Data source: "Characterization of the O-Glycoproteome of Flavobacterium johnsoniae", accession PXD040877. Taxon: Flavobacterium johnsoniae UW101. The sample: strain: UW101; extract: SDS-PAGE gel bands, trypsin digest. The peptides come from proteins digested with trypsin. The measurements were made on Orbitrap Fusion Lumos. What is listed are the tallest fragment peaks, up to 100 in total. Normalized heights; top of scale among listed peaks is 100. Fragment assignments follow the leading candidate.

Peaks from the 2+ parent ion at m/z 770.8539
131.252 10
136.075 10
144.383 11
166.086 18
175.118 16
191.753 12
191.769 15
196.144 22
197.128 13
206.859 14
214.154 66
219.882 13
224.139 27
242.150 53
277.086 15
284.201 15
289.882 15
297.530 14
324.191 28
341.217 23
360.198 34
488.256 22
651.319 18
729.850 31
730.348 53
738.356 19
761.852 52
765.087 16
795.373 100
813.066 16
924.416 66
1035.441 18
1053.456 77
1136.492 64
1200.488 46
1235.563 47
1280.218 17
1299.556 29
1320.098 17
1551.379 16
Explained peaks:
136.075,Imm-Y
175.118,y1
214.154,a2
224.139,b2-H2O
242.150,b2
277.086,M[Oxidation]E internal
324.191,b3-NH3
341.217,b3
360.198,y3
488.256,b4
651.319,y5
738.356,y6
761.852,precursor-H2O++
795.373,y7
924.416,y8
1035.441,b9-H2O
1053.456,b9
1136.492,y10-CH4SO
1200.488,y10
1235.563,y11-CH4SO
1299.556,y11
Candidate: QLVM[Oxidation]EEGSYQGQR - high
Theoretical neutral mass: 1539.6988 Da
Precursor error: -3.6 ppm
Matched intensity: 71%
Cleavages seen: 10 of 12
From protein: BatD-like protein (Fjoh_0722, A5FM14)
Taxon: Flavobacterium johnsoniae
Precursor neutral mass: 1539.693 Da
Order not fixed by the main ion series: Q1-L2, G11-Q12